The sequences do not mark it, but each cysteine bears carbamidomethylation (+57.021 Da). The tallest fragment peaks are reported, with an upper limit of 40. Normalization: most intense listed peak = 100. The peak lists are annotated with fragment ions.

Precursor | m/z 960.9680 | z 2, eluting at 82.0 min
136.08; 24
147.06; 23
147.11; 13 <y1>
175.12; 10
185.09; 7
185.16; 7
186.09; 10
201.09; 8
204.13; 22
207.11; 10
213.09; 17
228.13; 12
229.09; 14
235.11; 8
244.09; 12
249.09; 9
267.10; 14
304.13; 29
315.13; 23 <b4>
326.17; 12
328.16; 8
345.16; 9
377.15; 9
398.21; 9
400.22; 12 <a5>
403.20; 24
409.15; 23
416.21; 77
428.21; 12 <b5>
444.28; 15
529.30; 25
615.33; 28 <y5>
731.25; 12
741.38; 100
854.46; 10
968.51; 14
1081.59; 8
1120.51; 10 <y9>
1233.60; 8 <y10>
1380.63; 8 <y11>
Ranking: {"AGADIIM[+15.9949]LDNFEPEELK": "90%"}
Modifications: oxidation on M7
Formula: C84H133N19O30S
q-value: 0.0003
Protein: Nicotinate-nucleotide pyrophosphorylase [carboxylating] (Esi_0021_0093, D7FR60)
Location: 218-234
Neutral mass: 1919.921 Da

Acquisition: Sample source (organism): Ectocarpus siliculosus. The sample: strain: Ec32; material: histones from isolated nuclei; extract: acid-extracted histones, SDS-PAGE gel band, protease digest. Digestion protease: trypsin. Peptides were fragmented with HCD and the spectra were recorded on Q Exactive HF-X.